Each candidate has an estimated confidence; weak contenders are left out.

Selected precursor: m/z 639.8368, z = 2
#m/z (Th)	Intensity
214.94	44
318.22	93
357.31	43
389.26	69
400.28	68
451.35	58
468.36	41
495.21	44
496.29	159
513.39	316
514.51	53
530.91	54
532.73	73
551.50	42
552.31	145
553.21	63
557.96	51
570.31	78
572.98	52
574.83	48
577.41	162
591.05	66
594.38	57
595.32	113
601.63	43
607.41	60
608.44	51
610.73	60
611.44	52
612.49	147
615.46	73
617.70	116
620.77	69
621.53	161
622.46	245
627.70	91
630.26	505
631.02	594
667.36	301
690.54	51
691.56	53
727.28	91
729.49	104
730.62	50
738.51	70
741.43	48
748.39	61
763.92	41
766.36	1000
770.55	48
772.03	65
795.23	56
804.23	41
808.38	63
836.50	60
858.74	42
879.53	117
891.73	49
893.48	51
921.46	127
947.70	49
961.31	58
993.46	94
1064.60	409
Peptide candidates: {"ITANIVDYAGNK": "99%"}
Modifications: none
Explained intensity: 52%
Backbone bonds with an ion: 8 of 11
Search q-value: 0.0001
Measured neutral mass: 1277.659 Da
Stretches of unproven order: I1-T2, G10-K12
Assigned peaks: y3 (318.22), y4 (389.26), y5 (552.31), y6 (667.36), y7 (766.36), y8 (879.53), y9 (993.46), y10 (1064.60), b4 (400.28), b5 (513.39), b6 (612.49), y7-H2O (748.39), b5-NH3 (496.29), b6-H2O (594.38), b6-NH3 (595.32), prec-H2O²⁺ (631.02), b5+i (514.51), y5+i (553.21)

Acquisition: Organisms in this study: Bathymodiolus thermophilus and Bathymodiolus azoricus. Sample details: material: gill tissue. Proteolysis was carried out with trypsin. Fragment tolerance: 0.5 m/z.